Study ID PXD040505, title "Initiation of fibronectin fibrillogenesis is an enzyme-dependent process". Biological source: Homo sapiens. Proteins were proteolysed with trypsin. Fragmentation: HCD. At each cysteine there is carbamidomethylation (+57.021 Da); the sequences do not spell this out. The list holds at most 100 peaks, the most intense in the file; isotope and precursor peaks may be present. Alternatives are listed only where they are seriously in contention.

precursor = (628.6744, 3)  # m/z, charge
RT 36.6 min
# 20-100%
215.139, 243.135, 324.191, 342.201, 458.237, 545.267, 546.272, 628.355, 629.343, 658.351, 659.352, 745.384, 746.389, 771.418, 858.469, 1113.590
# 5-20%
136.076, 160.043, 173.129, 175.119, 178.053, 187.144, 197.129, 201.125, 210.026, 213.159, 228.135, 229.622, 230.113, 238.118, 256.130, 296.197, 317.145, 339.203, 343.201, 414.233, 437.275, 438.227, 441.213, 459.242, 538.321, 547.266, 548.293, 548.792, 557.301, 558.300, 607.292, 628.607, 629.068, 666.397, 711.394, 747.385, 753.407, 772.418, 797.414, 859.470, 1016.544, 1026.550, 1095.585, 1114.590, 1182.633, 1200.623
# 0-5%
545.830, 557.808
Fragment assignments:
175.12 → y1 +R
458.24 → y4 +PGE
229.62 → y4++
545.27 → y5 +S
658.35 → y6 +L
745.38 → y7 +S
858.47 → y8 +L
1016.54 → y10 +GT
1113.59 → y11 +P
557.30 → y11++
1200.62 → y12 +S
243.14 → b2 +EI
342.20 → b3 +V
771.42 → b7
1026.55 → b10 +PGT
441.21 → y4-NH3
1095.59 → y11-H2O
548.29 → y11-H2O++
324.19 → b3-H2O
437.28 → b4-H2O
538.32 → b5-H2O
753.41 → b7-H2O
215.14 → a2
173.13 → internal LS-CO
201.13 → internal LS
213.16 → internal IV
230.11 → internal TQ
238.12 → internal PGT-H2O
256.13 → internal PGT
317.15 → internal TQS
343.20 → b3 13C
459.24 → y4 13C
546.27 → y5 13C
548.79 → y11-H2O++ 13C
659.35 → y6 13C
746.39 → y7 13C
772.42 → b7 13C
859.47 → y8 13C
1114.59 → y11 13C
Peptide: EIVLTQSPGTLSLSPGER, 0.99
Modifications: none; Precursor error: +0.7 ppm; Matched intensity: 79%; Bond coverage: 11 of 17; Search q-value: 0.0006; From protein: Immunoglobulin kappa variable 3-20 (IGKV3-20, P01619); Species: Homo sapiens; Peptide ends: one end was not made by the enzyme